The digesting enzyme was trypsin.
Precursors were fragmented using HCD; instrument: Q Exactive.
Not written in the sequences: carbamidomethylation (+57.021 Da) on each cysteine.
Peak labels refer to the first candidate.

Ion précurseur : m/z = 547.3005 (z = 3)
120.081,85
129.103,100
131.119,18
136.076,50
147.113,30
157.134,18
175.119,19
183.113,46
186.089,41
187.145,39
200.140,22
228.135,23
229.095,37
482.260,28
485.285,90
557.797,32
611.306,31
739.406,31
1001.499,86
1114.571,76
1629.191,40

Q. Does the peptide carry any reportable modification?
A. No modifications to list.

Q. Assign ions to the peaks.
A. 147.113 y1 +K | 482.260 y4 +TYA | 611.306 y5 +E | 739.406 y6 +K | 1001.499 y8 +FD | 1114.571 y9 +L | 557.797 y9²⁺ | 228.135 b2 +LN | 129.103 y1-H2O | 200.140 a2 | 186.089 internal NA | 229.095 internal NN | 120.081 imm F | 136.076 imm Y

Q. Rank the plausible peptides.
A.
- LNNAILFDKETYAK (confidence 0.99)

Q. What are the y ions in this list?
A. y1, y4, y5, y6, y8 and y9.

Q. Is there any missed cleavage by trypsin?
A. 1, located after K9.